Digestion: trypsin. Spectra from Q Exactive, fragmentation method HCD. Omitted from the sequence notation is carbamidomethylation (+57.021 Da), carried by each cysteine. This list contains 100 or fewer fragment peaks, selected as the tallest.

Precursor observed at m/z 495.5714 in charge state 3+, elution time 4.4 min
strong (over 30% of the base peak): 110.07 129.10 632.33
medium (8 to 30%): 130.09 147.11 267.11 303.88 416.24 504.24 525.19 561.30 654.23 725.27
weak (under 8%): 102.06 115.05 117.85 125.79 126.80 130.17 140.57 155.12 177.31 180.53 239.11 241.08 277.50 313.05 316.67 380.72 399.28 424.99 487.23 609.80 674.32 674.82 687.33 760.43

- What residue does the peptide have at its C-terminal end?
  Lysine, i.e. K.

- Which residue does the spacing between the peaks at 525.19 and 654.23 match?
  Between the peaks lies a gap of 129.04, matching glutamate (E), for which the residue mass is 129.04.

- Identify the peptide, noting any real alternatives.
  HEEEEAKAEREK (confidence 99%)

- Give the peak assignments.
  {"147.11": "y(1)", "561.30": "y(4)", "632.33": "y(5)", "316.67": "y(5)++", "760.43": "y(6)", "380.72": "y(6)++", "416.24": "y(7)++", "609.80": "y(10)++", "674.32": "y(11)++", "267.11": "b(2)", "525.19": "b(4)", "654.23": "b(5)", "725.27": "b(6)", "129.10": "y(1)-H2O", "130.09": "y(1)-NH3", "239.11": "a(2)", "102.06": "immonium E", "110.07": "immonium H", "674.82": "y(11)++ 13C"}

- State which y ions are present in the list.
  y1, y4, y5, y6, y7, y10 and y11.

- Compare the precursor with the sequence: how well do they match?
  The theoretical m/z is 495.5707, which gives an error of +1.4 ppm.

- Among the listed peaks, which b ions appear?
  b2, b4, b5 and b6.

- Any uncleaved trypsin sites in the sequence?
  The enzyme failed to cut after K7 and R10, giving a count of 2.